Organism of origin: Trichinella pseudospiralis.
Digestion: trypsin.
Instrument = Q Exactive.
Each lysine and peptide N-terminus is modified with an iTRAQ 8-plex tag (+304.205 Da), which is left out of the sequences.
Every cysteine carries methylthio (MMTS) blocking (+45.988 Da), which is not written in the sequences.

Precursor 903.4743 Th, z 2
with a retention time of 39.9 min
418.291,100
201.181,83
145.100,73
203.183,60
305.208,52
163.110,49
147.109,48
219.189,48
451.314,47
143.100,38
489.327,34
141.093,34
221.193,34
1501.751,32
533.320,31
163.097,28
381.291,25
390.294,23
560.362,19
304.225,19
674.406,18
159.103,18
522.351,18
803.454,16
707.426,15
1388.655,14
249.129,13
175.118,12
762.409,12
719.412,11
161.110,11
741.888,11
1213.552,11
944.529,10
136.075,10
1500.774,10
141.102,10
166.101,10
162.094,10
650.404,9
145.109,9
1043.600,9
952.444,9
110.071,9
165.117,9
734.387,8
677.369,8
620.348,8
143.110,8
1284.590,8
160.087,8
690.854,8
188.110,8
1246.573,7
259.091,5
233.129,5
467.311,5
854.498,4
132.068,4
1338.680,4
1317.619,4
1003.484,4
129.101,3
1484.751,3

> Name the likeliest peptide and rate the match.
IAANECFGGAAK
Estimated probability: 0.99

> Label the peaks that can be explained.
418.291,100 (b1)
201.181,83 (?)
145.100,73 (?)
203.183,60 (?)
305.208,52 (intact tag)
163.110,49 (?)
147.109,48 (?)
219.189,48 (?)
451.314,47 (y1)
143.100,38 (?)
489.327,34 (b2)
141.093,34 (?)
221.193,34 (?)
1501.751,32 (?)
533.320,31 (?)
163.097,28 (?)
381.291,25 (?)
390.294,23 (a1)
560.362,19 (b3)
304.225,19 (?)
674.406,18 (b4)
159.103,18 (?)
522.351,18 (y2)
803.454,16 (b5)
707.426,15 (y5)
1388.655,14 (y11)
249.129,13 (?)
175.118,12 (?)
762.409,12 (?)
719.412,11 (?)
161.110,11 (?)
741.888,11 (?)
1213.552,11 (b9)
944.529,10 (?)
136.075,10 (?)
1500.774,10 (?)
141.102,10 (?)
166.101,10 (?)
162.094,10 (?)
650.404,9 (y4)
145.109,9 (?)
1043.600,9 (?)
952.444,9 (b6)
110.071,9 (?)
165.117,9 (?)
734.387,8 (?)
677.369,8 (?)
620.348,8 (?)
143.110,8 (?)
1284.590,8 (b10)
160.087,8 (?)
690.854,8 (?)
188.110,8 (?)
1246.573,7 (y9)
259.091,5 (?)
233.129,5 (?)
467.311,5 (?)
854.498,4 (y6)
132.068,4 (?)
1338.680,4 (?)
1317.619,4 (y10)
1003.484,4 (y7)
129.101,3 (?)
1484.751,3 (?)